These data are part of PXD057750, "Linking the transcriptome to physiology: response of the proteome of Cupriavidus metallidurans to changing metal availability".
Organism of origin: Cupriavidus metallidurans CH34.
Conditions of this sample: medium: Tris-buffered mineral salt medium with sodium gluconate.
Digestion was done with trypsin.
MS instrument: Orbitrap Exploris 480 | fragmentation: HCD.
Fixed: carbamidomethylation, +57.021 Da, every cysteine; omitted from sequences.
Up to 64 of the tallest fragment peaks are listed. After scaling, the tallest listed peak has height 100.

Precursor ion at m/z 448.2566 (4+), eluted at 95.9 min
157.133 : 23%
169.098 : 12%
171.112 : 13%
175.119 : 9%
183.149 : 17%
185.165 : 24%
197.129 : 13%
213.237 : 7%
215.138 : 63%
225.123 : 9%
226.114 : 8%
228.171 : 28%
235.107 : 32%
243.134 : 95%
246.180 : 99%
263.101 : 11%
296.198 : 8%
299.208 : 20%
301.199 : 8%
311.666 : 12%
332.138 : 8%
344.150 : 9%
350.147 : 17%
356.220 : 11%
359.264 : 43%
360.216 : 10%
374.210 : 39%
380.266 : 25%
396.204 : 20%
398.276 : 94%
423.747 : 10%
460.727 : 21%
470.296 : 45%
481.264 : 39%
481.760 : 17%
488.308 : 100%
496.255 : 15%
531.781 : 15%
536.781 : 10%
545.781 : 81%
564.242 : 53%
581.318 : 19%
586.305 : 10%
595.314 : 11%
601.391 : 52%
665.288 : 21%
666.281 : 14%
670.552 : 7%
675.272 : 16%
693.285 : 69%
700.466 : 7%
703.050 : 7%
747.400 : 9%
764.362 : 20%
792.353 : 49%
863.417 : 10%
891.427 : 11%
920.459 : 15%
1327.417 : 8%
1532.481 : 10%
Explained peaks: 246.180 y2+ +VK; 359.264 y3+ +I; 488.308 y4+ +E; 601.391 y5+ +L; 301.199 y5++; 700.466 y6+ +V; 171.112 b2+ +GI; 299.208 b3+ +K; 398.276 b4+ +V; 374.210 b7++ +PN[Deamidated]H; 423.747 b8++ +V; 481.264 b9++ +D; 545.781 b10++ +E; 595.314 b11++ +V; 228.171 y2-H2O+; 470.296 y4-H2O+; 380.266 b4-H2O+; 536.781 b10-H2O++; 586.305 b11-H2O++; 197.129 internal VP; 215.138 internal LE-CO; 225.123 internal LE-H2O; 243.134 internal LE; 350.147 internal PN[Deamidated]H; 356.220 internal LEI; 564.242 internal PN[Deamidated]HVD; 693.285 internal PN[Deamidated]HVDE
Rank 1: GIKVPN[Deamidated]HVDEVLEIVK
Probability correct: 0.95
Runners-up: -
Modifications: deamidation on N6
Formula: C81H136N20O25
Explained intensity: 68%
Bonds covered: 11 of 15
Protein match: thioredoxin-dependent peroxiredoxin (bcp, Q1LLX8)
Protein positions: 136-151
Taxon: Cupriavidus metallidurans